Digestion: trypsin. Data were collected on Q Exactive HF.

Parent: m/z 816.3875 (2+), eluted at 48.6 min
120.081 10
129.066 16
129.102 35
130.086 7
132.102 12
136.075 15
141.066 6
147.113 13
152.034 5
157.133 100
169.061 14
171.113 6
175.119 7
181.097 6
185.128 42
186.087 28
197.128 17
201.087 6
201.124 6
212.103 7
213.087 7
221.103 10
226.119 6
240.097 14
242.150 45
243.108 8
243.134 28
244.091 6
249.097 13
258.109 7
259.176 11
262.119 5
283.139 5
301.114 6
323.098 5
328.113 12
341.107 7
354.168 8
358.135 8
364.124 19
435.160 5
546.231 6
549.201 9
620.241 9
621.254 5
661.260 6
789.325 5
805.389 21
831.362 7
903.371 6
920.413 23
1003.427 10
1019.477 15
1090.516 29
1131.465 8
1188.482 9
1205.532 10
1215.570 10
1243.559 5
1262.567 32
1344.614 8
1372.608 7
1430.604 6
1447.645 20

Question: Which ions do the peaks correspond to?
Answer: 132.10 = y1+, 157.13 = a2+, 171.11 = int IG, 185.13 = b2+, 186.09 = int GQ, 240.10 = int EQ-H2O, 242.15 = b3+, 243.11 = int GQG, 243.13 = y2-NH3+, 244.09 = int GDA, 258.11 = int EQ, 301.11 = int QGD, 358.14 = int GQGD, 546.23 = int REME, 805.39 = y6+, 920.41 = y7+, 1019.48 = y8+, 1090.52 = y9+, 1205.53 = y10+, 1215.57 = a12+, 1243.56 = b12+, 1262.57 = y11+, 1344.61 = a13+, 1372.61 = b13+, 1430.60 = y13-NH3+, 1447.65 = y13+

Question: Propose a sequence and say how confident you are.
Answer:
1) AIGQGDAVDREMEQL (confidence 0.99)

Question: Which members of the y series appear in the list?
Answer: y1, y6, y7, y8, y9, y10, y11 and y13.

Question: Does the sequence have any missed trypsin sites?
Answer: missed=1; after R10.

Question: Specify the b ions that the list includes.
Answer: b2, b3, b12 and b13.

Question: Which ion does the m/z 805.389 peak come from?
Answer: m/z 805.389 is labelled y6+, which refers to the last 6 residues (REMEQL), charge 1+.